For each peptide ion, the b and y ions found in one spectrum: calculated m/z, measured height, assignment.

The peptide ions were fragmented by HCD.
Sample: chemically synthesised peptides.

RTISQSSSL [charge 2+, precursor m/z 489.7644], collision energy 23
132.102 36 y(1)
219.134 80 y(2)
258.156 2 b(2)
293.669 2 b(5)^2+
306.166 11 y(3)
337.185 12 b(6)^2+
371.240 15 b(3)
380.701 5 b(7)^2+
393.198 10 y(4)
424.217 12 b(8)^2+
458.272 26 b(4)
521.257 2 y(5)
586.331 38 b(5)
608.289 5 y(6)
673.363 44 b(6)
760.395 100 b(7)
847.427 70 b(8)

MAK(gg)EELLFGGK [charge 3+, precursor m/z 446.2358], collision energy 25
147.113 6 y(1)
203.085 7 b(2)
204.134 8 y(2)
204.616 7 y(4)^2+
261.156 46 y(3)
287.636 1 b(4)^2+
317.700 3 y(6)^2+
352.158 3 b(5)^2+
408.224 100 y(4)
408.700 7 b(6)^2+
445.223 4 b(3)
465.242 1 b(7)^2+
521.308 60 y(5)
567.811 11 y(9)^2+
574.265 3 b(4)
603.330 15 y(10)^2+
634.392 17 y(6)
703.308 18 b(5)
763.435 6 y(7)
816.392 33 b(6)
892.477 7 y(8)
929.476 6 b(7)

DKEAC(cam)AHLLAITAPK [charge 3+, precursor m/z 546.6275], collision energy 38
147.113 22 y(1)
244.129 9 b(2)
244.166 100 y(2)
315.203 16 y(3)
373.172 8 b(3)
406.671 20 b(7)^2+
416.250 13 y(4)
444.209 3 b(4)
463.213 14 b(8)^2+
482.303 5 y(9)^2+
519.755 8 b(9)^2+
529.334 5 y(5)
555.274 14 b(10)^2+
597.837 4 y(11)^2+
600.372 14 y(6)
604.240 2 b(5)
633.355 3 y(12)^2+
675.277 8 b(6)
697.877 5 y(13)^2+
713.456 15 y(7)
812.336 13 b(7)
826.540 12 y(8)
925.420 5 b(8)
963.599 3 y(9)
1034.636 2 y(10)
1038.504 3 b(9)
1109.541 4 b(10)

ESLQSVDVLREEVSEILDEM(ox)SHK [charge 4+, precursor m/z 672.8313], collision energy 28
147.113 8 y(1)
217.082 20 b(2)
324.145 2 y(5)^2+
330.166 2 b(3)
371.204 3 y(3)
381.658 4 y(6)^2+
438.200 13 y(7)^2+
494.742 12 y(8)^2+
518.239 2 y(4)
559.263 3 y(9)^2+
573.274 2 y(14)^3+
602.779 10 y(10)^2+
643.991 10 y(16)^3+
644.325 8 b(6)
647.282 11 y(5)
682.333 34 y(17)^3+
715.356 21 y(18)^3+
742.883 3 b(13)^2+
744.367 100 y(19)^3+
762.309 50 y(6)
787.053 38 y(20)^3+
824.748 11 y(21)^3+
859.407 3 y(14)^2+
875.393 47 y(7)
915.949 8 y(15)^2+
965.483 3 y(16)^2+
988.477 12 y(8)
1022.996 19 y(17)^2+
1072.531 7 y(18)^2+
1116.047 12 y(19)^2+
1117.519 7 y(9)
1204.551 8 y(10)

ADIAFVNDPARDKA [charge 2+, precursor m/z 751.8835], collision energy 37
187.071 6 b(2)
218.150 2 y(2)
300.155 35 b(3)
371.193 16 b(4)
489.278 1 y(4)
493.257 2 y(9)^2+
518.261 3 b(5)
657.368 100 y(6)
772.395 4 y(7)
886.438 18 y(8)
985.506 18 y(9)
1132.575 17 y(10)
1203.612 10 y(11)

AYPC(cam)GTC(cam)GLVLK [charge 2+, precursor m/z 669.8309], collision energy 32
147.113 10 y(1)
235.108 5 b(2)
260.197 9 y(2)
359.265 3 y(3)
504.254 5 y(9)^2+
529.371 2 y(5)
552.781 100 y(10)^2+
634.312 2 y(11)^2+
689.401 3 y(6)
790.449 3 y(7)
847.471 21 y(8)
1007.501 18 y(9)
1104.554 23 y(10)

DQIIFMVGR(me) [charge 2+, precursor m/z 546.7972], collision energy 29
189.135 3 y(1)
244.093 100 b(2)
246.156 6 y(2)
345.224 7 y(3)
357.177 38 b(3)
470.261 5 b(4)
476.265 18 y(4)
623.333 85 y(5)
736.417 98 y(6)
849.502 52 y(7)

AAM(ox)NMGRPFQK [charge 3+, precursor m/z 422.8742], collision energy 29
143.081 32 b(2)
147.113 34 y(1)
275.171 5 y(2)
290.117 6 b(3)
366.711 18 y(6)^2+
374.665 1 b(7)^2+
422.240 8 y(3)
432.231 17 y(7)^2+
489.253 63 y(8)^2+
519.293 19 y(4)
562.771 100 y(9)^2+
598.289 48 y(10)^2+
732.415 36 y(6)
863.456 15 y(7)
977.499 18 y(8)

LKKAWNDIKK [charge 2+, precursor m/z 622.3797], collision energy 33
147.113 42 y(1)
242.186 35 b(2)
275.208 44 y(2)
388.292 19 y(3)
441.318 12 b(4)
501.790 35 y(8)^2+
503.319 11 y(4)
565.838 35 y(9)^2+
617.362 12 y(5)
803.441 40 y(6)
856.468 53 b(7)
874.478 99 y(7)
969.552 23 b(8)
1002.573 100 y(8)

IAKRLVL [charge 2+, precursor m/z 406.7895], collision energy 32
132.102 7 y(1)
185.128 8 b(2)
231.170 2 y(2)
291.708 2 b(5)^2+
314.729 4 y(5)^2+
341.242 4 b(6)^2+
350.247 21 y(6)^2+
469.325 6 b(4)
500.355 9 y(4)
582.409 4 b(5)
628.450 47 y(5)
681.477 6 b(6)
699.488 100 y(6)

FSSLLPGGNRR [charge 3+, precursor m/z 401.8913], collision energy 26
175.119 3 y(1)
235.108 8 b(2)
328.683 34 y(6)^2+
385.225 17 y(7)^2+
441.767 13 y(8)^2+
485.283 100 y(9)^2+
528.799 97 y(10)^2+
656.359 10 y(6)

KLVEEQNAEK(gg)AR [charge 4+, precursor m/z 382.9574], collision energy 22
175.119 31 y(1)
242.186 41 b(2)
244.651 22 y(3)^2+
246.156 71 y(2)
309.172 28 y(4)^2+
341.255 79 b(3)
344.690 100 y(5)^2+
401.712 62 y(6)^2+
456.743 40 b(8)^2+
465.741 18 y(7)^2+
470.297 66 b(4)
488.294 85 y(3)
521.264 21 b(9)^2+
599.340 55 b(5)
617.337 76 y(4)
688.374 24 y(5)
727.398 24 b(6)
841.441 11 b(7)

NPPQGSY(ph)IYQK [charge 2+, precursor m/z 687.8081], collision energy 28
147.113 8 y(1)
212.103 10 b(2)
275.171 5 y(2)
309.156 4 b(3)
437.214 1 b(4)
438.235 6 y(3)
533.734 1 y(8)^2+
551.319 3 y(4)
582.260 53 y(9)^2+
630.787 100 y(10)^2+
794.348 5 y(5)
824.297 1 b(7)
881.380 4 y(6)
937.382 3 b(8)
938.402 22 y(7)
1066.460 1 y(8)
1100.445 1 b(9)
1163.513 52 y(9)
1228.503 1 b(10)

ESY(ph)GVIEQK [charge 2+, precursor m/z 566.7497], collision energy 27
147.113 23 y(1)
217.082 6 b(2)
275.171 40 y(2)
404.214 91 y(3)
458.712 8 y(7)^2+
502.228 14 y(8)^2+
517.298 100 y(4)
616.201 5 b(5)
616.366 11 y(5)
673.388 33 y(6)
916.418 19 y(7)